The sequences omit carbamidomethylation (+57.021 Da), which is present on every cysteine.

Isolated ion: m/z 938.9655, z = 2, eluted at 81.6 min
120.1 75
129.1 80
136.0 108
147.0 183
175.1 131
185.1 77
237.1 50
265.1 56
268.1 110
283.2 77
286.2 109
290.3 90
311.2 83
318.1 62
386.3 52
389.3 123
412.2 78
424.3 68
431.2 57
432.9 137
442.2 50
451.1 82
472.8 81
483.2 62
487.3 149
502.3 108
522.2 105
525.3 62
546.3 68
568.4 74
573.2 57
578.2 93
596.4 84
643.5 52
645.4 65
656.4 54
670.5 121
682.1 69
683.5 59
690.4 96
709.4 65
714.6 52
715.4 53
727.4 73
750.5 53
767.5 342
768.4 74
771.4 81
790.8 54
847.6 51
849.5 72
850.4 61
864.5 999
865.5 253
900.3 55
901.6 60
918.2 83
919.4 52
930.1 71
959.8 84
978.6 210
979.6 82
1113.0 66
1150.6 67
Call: LATYFMGDNPPPALVDR (confidence 99%)
Mods: none; Calculated mass: 1875.9189 Da; Mass error: -1.3 ppm; Explained intensity: 58%; Bond coverage: 12 of 16; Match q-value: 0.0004; Source protein: DUF1800 domain-containing protein (SB4_08775, A0A147IVB6); Precursor neutral mass: 1875.916 Da; Order not fixed by the main ion series: L1-A2, Y4-F5, G7-D8, P12-A13
Fragment ions:
120.1 immonium F
136.0 immonium Y
175.1 y1
185.1 b2
268.1 b3-H2O
286.2 b3
290.3 y2
389.3 y3
431.2 b4-H2O
432.9 y8 2+
502.3 y4
568.4 a5
578.2 b5-H2O
596.4 b5
670.5 y6
709.4 b6-H2O
727.4 b6
750.5 y7-NH3
767.5 y7
768.4 y7 13C
864.5 y8
865.5 y8 13C
930.1 precursor-H2O 2+
978.6 y9
979.6 y9 13C
1150.6 y11

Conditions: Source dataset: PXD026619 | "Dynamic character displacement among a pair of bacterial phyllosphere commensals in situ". The study covers Rhizobium sp. Leaf68 and Sphingomonas sp. Leaf257. Proteolysis was carried out with trypsin. Instrument: Orbitrap Fusion, HCD. Fragment m/z values are accurate only to about 0.5.